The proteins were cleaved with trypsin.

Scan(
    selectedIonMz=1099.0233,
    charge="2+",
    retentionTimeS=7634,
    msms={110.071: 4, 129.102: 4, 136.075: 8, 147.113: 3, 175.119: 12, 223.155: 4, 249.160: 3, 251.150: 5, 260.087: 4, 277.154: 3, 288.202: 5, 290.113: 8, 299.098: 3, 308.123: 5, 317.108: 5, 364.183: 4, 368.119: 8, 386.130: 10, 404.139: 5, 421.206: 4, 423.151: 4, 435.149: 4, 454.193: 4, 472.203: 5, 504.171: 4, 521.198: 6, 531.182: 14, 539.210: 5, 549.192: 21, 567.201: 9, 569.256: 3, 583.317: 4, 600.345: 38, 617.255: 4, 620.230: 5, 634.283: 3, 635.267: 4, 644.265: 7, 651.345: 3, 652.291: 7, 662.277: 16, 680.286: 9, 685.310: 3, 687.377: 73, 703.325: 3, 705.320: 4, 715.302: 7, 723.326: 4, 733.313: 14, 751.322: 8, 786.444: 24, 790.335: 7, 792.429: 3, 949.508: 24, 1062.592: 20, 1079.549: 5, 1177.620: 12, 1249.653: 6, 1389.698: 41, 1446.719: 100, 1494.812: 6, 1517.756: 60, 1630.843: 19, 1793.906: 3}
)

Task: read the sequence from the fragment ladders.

Neutral precursor mass: 2196.032 Da, from m/z 1099.0233 at charge 2+.

The y-ion series, read from the C-terminus, with a start of 19.018 (water plus a proton):
y1 175.119: +156.101 = R
y2 288.202: +113.083 = L/I
y? 600.345: +312.143 = residues not identified by this step
y? 687.377: +87.032 = S
y? 786.444: +99.067 = V
y? 949.508: +163.064 = Y
y? 1062.592: +113.084 = L/I
y? 1177.620: +115.028 = D
y? 1389.698: +212.078 = a gap, perhaps D + P
y? 1446.719: +57.021 = G
y? 1517.756: +71.037 = A
y? 1630.843: +113.087 = L/I
y? 1793.906: +163.063 = Y
From the end of the y ladder to the whole peptide (MH+): 403.13 = residues not identified by this step

Start at 1.007 (a proton) and follow the b series from the N-terminus:
b? 260.087: +259.080 = a gap, perhaps C(+57.02) + V, or M + Q
b? 317.108: +57.021 = G
b? 404.139: +87.031 = S
b? 567.201: +163.062 = Y
b? 680.286: +113.085 = L/I
b? 751.322: +71.036 = A

So far the sequence reads [gap 259.080]GSYLAG[gap 212.078]DLYVS[gap 312.143]LR, with masses in place of the unread parts. I and L are not distinguished.

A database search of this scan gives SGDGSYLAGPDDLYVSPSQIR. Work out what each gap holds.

The gap of 259.080 is SGD, calculated 259.080.
The gap of 212.078 is PD, calculated 212.080.
The gap of 312.143 is PSQ, calculated 312.143.
Its calculated mass is 2196.033 Da, and the precursor gives 2196.032.

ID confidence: 99%
Peak identities:
  175.119 y1 +R
  288.202 y2 +I
  600.345 y5 +PSQ
  687.377 y6 +S
  786.444 y7 +V
  949.508 y8 +Y
  1062.592 y9 +L
  1177.620 y10 +D
  1389.698 y12 +PD
  1446.719 y13 +G
  1517.756 y14 +A
  1630.843 y15 +L
  1793.906 y16 +Y
  260.087 b3 +SGD
  317.108 b4 +G
  404.139 b5 +S
  567.201 b6 +Y
  680.286 b7 +L
  751.322 b8 +A
  583.317 y5-17
  299.098 b4-18
  386.130 b5-18
  549.192 b6-18
  662.277 b7-18
  733.313 b8-18
  790.335 b9-18
  539.210 a6
  652.291 a7
  723.326 a8
  249.160 int(YL-28)
  277.154 int(YL)
  290.113 int(GSY-18)
  308.123 int(GSY)
  364.183 int(SYL)
  421.206 int(GSYL)
  423.151 int(DGSY)
  703.325 int(PDDLYV)
  136.075 imm Y